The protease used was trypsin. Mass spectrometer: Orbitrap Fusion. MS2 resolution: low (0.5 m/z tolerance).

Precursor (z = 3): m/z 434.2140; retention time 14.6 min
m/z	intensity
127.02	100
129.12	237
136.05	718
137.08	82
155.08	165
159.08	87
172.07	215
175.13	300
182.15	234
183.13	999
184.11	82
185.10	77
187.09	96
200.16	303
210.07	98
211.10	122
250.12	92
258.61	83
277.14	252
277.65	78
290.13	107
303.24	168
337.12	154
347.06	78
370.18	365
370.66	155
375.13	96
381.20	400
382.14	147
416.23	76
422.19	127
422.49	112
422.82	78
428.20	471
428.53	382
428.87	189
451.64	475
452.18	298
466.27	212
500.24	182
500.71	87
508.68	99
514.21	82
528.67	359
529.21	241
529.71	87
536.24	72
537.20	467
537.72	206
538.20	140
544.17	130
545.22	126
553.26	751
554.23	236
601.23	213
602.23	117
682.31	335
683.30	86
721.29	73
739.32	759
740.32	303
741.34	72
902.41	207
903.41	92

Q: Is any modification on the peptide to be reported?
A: No, none.

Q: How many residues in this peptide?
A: It has 11 residues.

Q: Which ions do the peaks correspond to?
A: 136.05 (imm(Y)), 175.13 (y1), 200.16 (a2), 210.07 (b2-H2O), 211.10 (b2-NH3), 277.14 (y4^2), 303.24 (y2), 370.18 (y6^2), 375.13 (b7^2), 381.20 (b4-H2O), 428.20 (precursor-H2O^3), 451.64 (y7^2), 466.27 (y3), 508.68 (y8^2), 536.24 (y4-NH3), 537.20 (y9^2), 553.26 (y4), 554.23 (y4+i), 601.23 (b6-H2O), 682.31 (y5), 683.30 (y5+i), 721.29 (y6-H2O), 739.32 (y6), 740.32 (y6+i), 902.41 (y7), 903.41 (y7+i)

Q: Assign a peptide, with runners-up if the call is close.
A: QVGNYGESYKR (99%)